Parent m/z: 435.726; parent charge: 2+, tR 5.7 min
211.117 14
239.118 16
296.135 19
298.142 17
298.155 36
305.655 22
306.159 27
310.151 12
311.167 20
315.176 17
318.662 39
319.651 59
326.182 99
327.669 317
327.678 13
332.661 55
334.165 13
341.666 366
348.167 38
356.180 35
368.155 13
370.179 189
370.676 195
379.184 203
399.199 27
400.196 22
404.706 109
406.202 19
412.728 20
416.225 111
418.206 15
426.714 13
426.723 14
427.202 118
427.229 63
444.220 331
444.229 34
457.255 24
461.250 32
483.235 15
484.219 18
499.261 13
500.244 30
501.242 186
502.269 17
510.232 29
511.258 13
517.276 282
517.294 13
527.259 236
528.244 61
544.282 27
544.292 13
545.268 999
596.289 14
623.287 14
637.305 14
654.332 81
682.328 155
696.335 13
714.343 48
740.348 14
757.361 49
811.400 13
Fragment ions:
y3 +HGL	326.182
y4 +T	427.229
y7 +GTE	714.343
b3 +RGT	315.176
b4 +E	444.220
b5 +T	545.268
b6 +H	682.328
b6^2	341.666
b7^2 +G	370.179
y7-18	696.335
b3-17	298.155
b5-18	527.259
b5-17	528.244
b6-18^2	332.661
a4	416.225
a5	517.276
a6	654.332
precursor-18^2	426.723
internal THG	296.135
internal ETH	368.155
Potential peptides:
#1 RGTETHGL 0.99
Mods: none
Theoretical neutral mass: 869.4355 Da
Intensity explained: 62%
Residues the ladder does not order: G2-T3

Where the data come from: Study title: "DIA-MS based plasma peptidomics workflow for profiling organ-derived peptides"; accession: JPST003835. Sample organism: Mus musculus. Recorded for this sample: material: plasma; extract: endogenous peptide extract. No protease was added before measurement. MS instrument: timsTOF HT.